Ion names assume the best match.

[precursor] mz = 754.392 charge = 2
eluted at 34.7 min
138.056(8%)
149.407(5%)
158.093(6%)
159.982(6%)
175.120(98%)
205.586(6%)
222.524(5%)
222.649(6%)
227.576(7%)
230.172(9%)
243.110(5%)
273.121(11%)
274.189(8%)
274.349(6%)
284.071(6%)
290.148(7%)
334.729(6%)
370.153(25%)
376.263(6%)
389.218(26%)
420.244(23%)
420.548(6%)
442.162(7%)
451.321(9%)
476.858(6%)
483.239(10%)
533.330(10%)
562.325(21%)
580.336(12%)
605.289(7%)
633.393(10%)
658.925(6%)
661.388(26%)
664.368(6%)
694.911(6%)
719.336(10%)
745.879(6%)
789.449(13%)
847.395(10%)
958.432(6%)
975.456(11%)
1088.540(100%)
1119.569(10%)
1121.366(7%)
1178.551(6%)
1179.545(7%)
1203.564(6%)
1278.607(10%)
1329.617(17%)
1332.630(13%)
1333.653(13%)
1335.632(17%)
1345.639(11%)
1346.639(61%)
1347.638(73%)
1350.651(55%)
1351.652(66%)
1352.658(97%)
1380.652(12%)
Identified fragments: y1 +R 175.120 | y2 +D 290.148 | y3 +V 389.218 | y5 +SE 605.289 | y6 +N 719.336 | y7 +Q 847.395 | y8 +Q 975.456 | y9 +L 1088.540 | b1 +[TMTpro]-D 420.244 | b2 +L 533.330 | b3 +Q 661.388 | b4 +Q 789.449 | b7 +NSE 1119.569 | b9 +VD 1333.653 | y1-17 158.093 | y2-17 273.121 | y8-17 958.432 | a3 633.393 | precursor-17^2+ 745.879
Proposed peptide: [TMTpro]-DLQQNSEVDR
Est. probability: 0.99
Competing matches: n/a
Calculated monoisotopic mass: 1506.7599 Da; Share of listed intensity explained: 38%; Bond coverage: 8 of 9; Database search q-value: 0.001; Taxon: Mus musculus; Residues the ladder does not order: S6-E7

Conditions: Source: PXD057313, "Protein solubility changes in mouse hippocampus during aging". Sample species: Mus musculus. Sample conditions: run type: fraction series; material: hippocampus; fraction: 14. Digest: trypsin. Data were collected with HCD fragmentation on Orbitrap Exploris 480.